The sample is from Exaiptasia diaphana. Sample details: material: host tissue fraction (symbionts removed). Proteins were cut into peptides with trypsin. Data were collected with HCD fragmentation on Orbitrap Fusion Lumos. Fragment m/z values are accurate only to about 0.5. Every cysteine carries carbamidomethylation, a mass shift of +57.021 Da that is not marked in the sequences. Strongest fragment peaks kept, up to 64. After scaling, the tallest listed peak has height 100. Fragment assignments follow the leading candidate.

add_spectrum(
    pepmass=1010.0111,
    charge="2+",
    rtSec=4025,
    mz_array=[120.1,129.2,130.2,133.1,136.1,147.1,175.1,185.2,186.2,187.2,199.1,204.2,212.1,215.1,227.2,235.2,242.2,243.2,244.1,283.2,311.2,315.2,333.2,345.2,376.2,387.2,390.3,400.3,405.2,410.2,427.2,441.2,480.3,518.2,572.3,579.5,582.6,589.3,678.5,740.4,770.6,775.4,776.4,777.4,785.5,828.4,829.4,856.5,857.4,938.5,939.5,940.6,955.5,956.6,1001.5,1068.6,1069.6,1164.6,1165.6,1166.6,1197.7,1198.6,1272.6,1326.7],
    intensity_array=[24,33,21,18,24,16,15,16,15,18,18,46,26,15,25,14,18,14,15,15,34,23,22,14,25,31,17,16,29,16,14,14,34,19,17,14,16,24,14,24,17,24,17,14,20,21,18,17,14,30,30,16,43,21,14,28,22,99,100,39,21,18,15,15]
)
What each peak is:
ion	m/z
immonium F	120.1
y1-H2O	129.2
y1	147.1
y2-NH3	187.2
y2	204.2
y3-H2O	315.2
y3	333.2
y4	480.3
b13 2+	770.6
b6	785.5
a7	828.4
b7	856.5
b8-NH3	938.5
b8	955.5
b8 13C	956.6
b9	1068.6
b9 13C	1069.6
b10	1197.7
b10 13C	1198.6
b11	1326.7
Peptide: AREWIEAVLEENVFEGK
Certainty: 99%
Alternative assignments: nothing close
Chemical formula: C91H139N23O29
Backbone bonds with an ion: 10 of 16
Protein match: Calponin-homology (CH) domain-containing protein (A0A913WXR1)
Protein positions: 30-46
Species: Exaiptasia diaphana
Order taken from the database: A1-E6, N12-V13